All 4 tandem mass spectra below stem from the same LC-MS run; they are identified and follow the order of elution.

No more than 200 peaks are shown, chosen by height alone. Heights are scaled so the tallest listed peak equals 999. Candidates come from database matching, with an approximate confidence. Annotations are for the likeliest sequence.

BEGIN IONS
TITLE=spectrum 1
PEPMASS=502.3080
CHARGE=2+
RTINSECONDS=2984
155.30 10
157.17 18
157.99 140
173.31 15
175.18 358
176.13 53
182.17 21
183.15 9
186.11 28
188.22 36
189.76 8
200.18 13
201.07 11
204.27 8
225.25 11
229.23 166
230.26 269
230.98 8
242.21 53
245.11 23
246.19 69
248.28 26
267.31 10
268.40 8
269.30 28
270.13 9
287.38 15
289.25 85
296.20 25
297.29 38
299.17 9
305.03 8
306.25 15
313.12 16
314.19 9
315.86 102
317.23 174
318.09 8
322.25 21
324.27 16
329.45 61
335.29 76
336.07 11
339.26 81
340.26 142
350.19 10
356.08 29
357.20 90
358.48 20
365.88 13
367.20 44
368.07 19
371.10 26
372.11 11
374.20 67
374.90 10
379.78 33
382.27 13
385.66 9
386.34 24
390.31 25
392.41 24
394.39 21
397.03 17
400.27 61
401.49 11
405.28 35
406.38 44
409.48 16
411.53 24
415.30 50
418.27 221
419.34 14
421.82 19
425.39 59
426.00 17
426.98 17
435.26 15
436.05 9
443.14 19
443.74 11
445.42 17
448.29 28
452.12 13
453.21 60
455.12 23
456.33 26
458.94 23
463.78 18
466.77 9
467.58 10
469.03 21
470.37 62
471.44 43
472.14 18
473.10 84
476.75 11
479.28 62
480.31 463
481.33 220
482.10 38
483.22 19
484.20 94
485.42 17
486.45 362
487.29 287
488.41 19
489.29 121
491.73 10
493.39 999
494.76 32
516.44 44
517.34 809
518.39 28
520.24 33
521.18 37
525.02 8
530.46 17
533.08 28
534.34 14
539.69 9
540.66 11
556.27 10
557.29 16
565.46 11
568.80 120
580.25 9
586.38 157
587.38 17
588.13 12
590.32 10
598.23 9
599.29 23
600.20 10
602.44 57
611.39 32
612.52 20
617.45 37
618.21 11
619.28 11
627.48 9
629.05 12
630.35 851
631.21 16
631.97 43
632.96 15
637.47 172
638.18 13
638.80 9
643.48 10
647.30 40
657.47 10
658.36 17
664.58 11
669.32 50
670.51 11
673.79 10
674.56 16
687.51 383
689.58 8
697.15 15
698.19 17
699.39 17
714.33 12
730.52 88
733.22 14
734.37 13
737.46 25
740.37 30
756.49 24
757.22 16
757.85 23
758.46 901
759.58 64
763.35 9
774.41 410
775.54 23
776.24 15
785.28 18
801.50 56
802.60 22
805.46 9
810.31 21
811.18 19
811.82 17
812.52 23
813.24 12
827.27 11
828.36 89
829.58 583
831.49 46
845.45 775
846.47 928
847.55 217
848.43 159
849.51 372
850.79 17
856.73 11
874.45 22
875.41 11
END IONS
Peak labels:
175.18,y1+
246.19,y2+
374.20,y3+
487.29,y4+
586.38,y5+
687.51,y6+
317.23,b1+
418.27,b2+
517.34,b3+
630.35,b4+
758.46,b5+
829.58,b6+
229.23,y2-NH3+
357.20,y3-NH3+
400.27,b2-H2O+
812.52,b6-NH3+
289.25,a1+
390.31,a2+
489.29,a3+
730.52,a5+
493.39,precursor-H2O++
419.34,b2+ isotope
488.41,y4+ isotope
518.39,b3+ isotope
587.38,y5+ isotope
631.21,b4+ isotope
759.58,b5+ isotope
Sequence: [TMT6plex]-STVLQAR (0.99)
Calculated monoisotopic mass: 1002.6025 Da | Precursor mass error: -1.0 ppm | Neutral mass: 1002.601 Da

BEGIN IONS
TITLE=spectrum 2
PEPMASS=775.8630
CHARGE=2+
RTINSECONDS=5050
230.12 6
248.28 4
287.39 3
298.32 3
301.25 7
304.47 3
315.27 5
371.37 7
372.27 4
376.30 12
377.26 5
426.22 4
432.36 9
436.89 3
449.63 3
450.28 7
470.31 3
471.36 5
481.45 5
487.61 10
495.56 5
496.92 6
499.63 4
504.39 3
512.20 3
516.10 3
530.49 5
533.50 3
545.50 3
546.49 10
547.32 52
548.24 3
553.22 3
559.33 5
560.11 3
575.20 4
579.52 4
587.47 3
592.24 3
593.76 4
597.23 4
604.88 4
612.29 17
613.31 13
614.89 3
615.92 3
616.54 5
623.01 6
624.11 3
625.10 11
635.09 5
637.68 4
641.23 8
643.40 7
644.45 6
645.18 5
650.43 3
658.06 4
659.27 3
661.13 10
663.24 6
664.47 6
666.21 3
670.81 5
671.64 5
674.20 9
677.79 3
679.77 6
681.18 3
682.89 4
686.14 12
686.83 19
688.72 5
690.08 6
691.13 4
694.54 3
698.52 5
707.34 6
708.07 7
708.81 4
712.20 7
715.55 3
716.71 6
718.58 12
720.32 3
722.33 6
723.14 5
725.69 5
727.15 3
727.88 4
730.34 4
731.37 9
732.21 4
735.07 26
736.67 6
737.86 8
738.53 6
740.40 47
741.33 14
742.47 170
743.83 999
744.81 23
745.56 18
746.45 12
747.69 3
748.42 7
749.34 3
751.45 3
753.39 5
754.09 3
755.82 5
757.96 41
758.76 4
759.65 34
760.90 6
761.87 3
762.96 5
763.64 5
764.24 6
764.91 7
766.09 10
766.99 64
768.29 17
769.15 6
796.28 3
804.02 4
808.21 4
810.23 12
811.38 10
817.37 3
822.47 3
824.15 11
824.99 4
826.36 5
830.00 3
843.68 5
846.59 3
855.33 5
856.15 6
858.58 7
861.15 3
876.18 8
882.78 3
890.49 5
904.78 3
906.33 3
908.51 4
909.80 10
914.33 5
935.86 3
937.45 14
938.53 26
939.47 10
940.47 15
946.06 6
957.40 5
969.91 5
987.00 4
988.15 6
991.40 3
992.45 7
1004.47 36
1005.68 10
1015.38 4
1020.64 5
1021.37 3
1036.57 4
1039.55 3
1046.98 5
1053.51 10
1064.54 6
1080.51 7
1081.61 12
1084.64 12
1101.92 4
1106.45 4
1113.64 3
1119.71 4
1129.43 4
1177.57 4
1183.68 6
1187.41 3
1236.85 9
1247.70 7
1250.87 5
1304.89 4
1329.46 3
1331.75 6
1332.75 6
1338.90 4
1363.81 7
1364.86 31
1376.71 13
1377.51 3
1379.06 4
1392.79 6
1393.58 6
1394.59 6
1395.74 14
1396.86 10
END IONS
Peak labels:
1004.47,y7+
547.32,b3+
766.99,precursor-H2O++
548.24,b3+ isotope
Sequence: [TMT6plex]-AMDNYIM[Oxidation]YER (0.90)
Calculated monoisotopic mass: 1549.7108 Da | Precursor mass error: +0.4 ppm | Neutral mass: 1549.711 Da

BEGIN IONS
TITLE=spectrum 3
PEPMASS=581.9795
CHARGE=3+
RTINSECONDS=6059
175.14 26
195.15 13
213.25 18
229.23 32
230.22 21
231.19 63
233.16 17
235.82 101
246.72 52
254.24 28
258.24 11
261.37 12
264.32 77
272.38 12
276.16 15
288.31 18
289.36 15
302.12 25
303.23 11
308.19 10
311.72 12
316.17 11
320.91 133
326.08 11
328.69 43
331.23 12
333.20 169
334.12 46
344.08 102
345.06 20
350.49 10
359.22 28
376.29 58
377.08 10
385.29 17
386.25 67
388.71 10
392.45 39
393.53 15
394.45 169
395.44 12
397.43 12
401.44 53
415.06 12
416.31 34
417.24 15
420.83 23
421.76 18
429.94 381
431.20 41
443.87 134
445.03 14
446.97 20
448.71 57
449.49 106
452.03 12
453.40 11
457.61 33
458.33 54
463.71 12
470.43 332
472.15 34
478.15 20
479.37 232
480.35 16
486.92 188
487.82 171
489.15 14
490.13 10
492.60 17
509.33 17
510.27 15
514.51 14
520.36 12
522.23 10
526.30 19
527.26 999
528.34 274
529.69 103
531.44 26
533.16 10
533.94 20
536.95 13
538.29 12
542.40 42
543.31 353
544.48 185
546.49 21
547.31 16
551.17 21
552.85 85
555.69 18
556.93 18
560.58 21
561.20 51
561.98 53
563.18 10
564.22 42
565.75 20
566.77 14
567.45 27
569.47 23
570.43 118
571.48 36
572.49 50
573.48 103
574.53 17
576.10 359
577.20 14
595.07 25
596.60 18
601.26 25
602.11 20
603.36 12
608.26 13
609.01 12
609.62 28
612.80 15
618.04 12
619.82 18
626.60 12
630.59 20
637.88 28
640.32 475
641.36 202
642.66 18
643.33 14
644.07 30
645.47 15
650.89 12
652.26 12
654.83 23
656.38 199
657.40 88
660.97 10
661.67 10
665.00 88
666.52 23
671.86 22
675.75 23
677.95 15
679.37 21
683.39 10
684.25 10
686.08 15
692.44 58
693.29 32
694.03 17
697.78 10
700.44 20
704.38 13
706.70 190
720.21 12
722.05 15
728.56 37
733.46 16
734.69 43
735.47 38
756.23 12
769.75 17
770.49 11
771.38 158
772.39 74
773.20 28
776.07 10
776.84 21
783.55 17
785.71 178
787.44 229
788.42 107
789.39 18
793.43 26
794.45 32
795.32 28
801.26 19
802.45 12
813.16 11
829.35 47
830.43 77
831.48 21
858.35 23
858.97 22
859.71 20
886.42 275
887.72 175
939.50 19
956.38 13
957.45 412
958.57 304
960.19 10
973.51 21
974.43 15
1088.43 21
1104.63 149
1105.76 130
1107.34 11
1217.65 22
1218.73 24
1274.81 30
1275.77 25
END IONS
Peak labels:
175.14,y1+
333.20,y3+
235.82,y4++
527.26,y5+
640.32,y6+
320.91,y6++
787.44,y7+
394.45,y7++
429.94,y8++
973.51,y9+
1088.43,y10+
601.26,y11++
359.22,b1+
543.31,b3+
656.38,b4+
771.38,b5+
886.42,b6+
443.87,b6++
957.45,b7+
479.37,b7++
1104.63,b8+
552.85,b8++
1217.65,b9+
706.70,b11++
785.71,b13++
470.43,b7-H2O++ or y4+
576.10,precursor-H2O+++
528.34,y5+ isotope
641.36,y6+ isotope
657.40,b4+ isotope
772.39,b5+ isotope
788.42,y7+ isotope
958.57,b7+ isotope
974.43,y9+ isotope
1105.76,b8+ isotope
Sequence: [TMT6plex]-EAILDDAFLGHGTR (0.99)
Calculated monoisotopic mass: 1742.9154 Da | Precursor mass error: +0.7 ppm | Neutral mass: 1742.917 Da

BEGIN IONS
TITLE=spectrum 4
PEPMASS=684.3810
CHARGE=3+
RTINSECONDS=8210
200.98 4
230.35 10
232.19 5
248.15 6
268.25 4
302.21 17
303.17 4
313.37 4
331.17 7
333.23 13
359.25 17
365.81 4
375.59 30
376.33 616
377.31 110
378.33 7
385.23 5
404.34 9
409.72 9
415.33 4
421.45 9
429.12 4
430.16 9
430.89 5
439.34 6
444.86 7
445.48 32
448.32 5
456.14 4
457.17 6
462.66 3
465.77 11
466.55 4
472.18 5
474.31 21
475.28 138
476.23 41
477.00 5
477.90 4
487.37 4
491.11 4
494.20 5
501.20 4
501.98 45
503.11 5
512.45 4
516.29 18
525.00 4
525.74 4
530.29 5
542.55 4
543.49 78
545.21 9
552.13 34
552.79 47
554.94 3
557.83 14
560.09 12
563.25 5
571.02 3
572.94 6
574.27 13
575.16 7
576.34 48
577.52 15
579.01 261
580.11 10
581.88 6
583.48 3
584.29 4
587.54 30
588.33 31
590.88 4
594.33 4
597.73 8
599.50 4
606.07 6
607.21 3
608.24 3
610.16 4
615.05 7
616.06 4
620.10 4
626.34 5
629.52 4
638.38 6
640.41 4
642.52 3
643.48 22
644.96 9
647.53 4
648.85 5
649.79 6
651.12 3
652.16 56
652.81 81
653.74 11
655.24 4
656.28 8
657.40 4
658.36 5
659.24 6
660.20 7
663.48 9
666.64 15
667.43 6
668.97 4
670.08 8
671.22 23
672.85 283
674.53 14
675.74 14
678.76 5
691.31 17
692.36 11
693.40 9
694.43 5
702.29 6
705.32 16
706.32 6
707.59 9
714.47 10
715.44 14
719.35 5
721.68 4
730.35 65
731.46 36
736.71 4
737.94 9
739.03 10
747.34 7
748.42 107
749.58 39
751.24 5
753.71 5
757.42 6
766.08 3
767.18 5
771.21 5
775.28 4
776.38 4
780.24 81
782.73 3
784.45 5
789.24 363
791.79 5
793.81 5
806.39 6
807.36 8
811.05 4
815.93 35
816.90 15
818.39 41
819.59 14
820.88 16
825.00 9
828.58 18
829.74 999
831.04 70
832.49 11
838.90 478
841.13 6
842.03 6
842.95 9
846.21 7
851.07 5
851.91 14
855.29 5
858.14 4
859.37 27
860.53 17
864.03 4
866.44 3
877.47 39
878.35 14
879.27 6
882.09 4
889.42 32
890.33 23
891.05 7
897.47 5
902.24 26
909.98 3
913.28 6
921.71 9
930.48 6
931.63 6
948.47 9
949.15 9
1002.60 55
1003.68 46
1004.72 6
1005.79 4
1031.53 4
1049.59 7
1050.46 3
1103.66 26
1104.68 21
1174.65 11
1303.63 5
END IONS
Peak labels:
376.33,y1+
576.34,y3+
748.42,y5+
877.47,y6+
818.39,b5+
889.42,b6+
1002.60,b7+
501.98,b7++
1103.66,b8+
652.81,b10++
789.24,b13++
838.90,b14++
859.37,y6-H2O+
543.49,b8-H2O++
579.01,b9-H2O++
643.48,b10-H2O++
829.74,b14-H2O++
780.24,b13-H2O++ or b13-NH3++
377.31,y1+ isotope
577.52,y3+ isotope
749.58,y5+ isotope
819.59,b5+ isotope
860.53,y6-H2O+ isotope
878.35,y6+ isotope
890.33,b6+ isotope
1104.68,b8+ isotope
Sequence: [TMT6plex]-TGWMLALTAEGDTVK[TMT6plex] (0.99)
Calculated monoisotopic mass: 2050.1175 Da | Precursor mass error: +1.8 ppm | Neutral mass: 2050.121 Da

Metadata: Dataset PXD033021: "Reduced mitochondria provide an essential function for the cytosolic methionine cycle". The sample material stems from Paratrimastix pyriformis. Digestion: trypsin. Peptides were fragmented with CID and the spectra were recorded on Orbitrap Fusion. Low-resolution MS/MS; allow 0.5 m/z on fragment masses.